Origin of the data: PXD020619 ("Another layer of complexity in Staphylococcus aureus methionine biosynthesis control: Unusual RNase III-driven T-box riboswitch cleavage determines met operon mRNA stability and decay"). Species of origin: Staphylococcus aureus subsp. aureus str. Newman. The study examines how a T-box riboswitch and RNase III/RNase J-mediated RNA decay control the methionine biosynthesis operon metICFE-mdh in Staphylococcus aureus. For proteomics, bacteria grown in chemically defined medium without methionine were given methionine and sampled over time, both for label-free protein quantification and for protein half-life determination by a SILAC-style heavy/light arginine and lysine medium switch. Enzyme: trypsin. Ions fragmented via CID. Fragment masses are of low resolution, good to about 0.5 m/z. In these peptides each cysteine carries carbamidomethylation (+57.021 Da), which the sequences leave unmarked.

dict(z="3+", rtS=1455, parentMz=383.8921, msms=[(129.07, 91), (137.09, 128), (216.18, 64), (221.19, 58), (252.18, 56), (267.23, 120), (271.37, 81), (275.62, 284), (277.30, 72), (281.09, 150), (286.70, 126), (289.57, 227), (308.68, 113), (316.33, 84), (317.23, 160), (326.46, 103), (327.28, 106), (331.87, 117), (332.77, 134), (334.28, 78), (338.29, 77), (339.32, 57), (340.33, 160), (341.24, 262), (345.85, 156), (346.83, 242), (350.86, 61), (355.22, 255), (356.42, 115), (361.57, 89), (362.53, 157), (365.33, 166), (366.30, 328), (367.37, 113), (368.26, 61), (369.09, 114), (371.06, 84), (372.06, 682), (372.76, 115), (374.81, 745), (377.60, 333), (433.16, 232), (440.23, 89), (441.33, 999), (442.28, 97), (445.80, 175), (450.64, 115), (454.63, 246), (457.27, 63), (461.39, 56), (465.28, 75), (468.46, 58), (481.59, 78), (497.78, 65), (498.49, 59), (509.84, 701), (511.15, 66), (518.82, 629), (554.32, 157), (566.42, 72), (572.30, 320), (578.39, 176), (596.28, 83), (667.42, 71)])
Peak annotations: 340.33: y(3)+ +ANK[Label:13C(6)15N(2)], 441.33: y(4)+ +T, 221.19: y(4)++, 572.30: y(5)+ +M, 286.70: y(5)++, 518.82: y(9)++, 465.28: b(4)+, 578.39: b(5)+ +L, 355.22: b(6)++ +M, 498.49: b(9)++ +TAN, 252.18: y(2)-NH3+, 667.42: y(6)-H2O+, 442.28: y(4)+ isotope
Candidate sequences: {"IK[Label:13C(6)15N(2)]SQLMTANK[Label:13C(6)15N(2)]": "99%"}
Chemical formula: C36[13C]12H88N10[15N]4O15S | Calculated mass: 1148.6558 Da | Precursor mass error: -1.2 ppm | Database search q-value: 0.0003 | Source protein: Small ribosomal subunit protein bS20 (rpsT, A6QHC8) | Position in protein: 74-83 | Species: Staphylococcus aureus | Measured neutral mass: 1148.654 Da | Order not fixed by the main ion series: K2-Q4, A8-N9